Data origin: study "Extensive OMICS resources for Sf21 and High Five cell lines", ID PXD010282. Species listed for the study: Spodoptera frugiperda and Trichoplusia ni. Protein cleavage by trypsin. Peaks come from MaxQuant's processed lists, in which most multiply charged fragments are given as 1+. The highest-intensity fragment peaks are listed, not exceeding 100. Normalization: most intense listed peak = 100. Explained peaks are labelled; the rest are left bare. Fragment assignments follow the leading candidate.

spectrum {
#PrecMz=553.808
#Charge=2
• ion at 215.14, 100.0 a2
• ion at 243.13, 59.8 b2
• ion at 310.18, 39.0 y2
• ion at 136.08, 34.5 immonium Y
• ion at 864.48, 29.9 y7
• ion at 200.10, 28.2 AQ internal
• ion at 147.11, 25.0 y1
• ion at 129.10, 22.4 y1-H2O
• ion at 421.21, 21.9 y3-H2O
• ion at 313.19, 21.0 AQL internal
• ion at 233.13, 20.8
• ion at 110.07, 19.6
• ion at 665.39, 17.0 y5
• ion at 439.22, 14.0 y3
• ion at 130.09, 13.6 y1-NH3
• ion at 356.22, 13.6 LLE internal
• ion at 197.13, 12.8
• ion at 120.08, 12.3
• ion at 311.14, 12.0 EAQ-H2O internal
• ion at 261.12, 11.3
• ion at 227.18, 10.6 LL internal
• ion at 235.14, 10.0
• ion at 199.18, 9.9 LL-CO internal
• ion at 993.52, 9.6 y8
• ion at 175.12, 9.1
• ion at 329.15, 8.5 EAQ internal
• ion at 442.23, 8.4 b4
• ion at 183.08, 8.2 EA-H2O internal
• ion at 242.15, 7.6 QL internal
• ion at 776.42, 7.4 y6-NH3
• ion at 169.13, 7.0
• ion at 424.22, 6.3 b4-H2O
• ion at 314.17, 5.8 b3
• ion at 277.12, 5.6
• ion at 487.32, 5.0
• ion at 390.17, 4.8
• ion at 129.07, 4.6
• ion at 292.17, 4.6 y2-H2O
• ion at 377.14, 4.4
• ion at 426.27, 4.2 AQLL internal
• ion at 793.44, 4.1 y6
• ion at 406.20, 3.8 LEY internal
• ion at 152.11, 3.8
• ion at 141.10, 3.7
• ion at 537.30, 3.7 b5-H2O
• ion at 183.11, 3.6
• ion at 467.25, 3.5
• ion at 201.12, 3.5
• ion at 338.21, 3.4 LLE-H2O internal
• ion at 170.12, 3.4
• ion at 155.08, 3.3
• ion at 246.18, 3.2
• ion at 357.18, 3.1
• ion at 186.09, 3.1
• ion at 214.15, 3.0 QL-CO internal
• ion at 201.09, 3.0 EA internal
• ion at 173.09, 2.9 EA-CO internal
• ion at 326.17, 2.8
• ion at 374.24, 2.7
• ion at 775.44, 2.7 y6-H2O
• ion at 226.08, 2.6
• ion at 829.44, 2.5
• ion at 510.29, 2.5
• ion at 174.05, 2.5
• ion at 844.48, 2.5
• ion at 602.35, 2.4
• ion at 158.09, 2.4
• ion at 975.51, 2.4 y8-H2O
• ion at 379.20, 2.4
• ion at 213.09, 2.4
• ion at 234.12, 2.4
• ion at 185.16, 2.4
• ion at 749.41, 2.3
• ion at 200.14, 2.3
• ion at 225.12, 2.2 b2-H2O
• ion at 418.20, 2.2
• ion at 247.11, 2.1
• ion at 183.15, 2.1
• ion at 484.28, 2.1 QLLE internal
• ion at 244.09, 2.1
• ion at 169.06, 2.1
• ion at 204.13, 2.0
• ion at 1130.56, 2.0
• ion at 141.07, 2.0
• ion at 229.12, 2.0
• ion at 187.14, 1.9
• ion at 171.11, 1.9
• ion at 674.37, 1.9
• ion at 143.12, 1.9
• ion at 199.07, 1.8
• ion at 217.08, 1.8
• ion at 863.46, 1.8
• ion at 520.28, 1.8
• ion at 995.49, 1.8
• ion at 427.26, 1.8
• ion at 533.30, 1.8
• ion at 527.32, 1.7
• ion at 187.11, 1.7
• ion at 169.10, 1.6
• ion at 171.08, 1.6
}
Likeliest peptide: LEAQLLEYK (confidence 99%)
Mods: none
Calculated monoisotopic mass: 1105.6019 Da
Explained intensity: 70%
Neutral mass: 1105.601 Da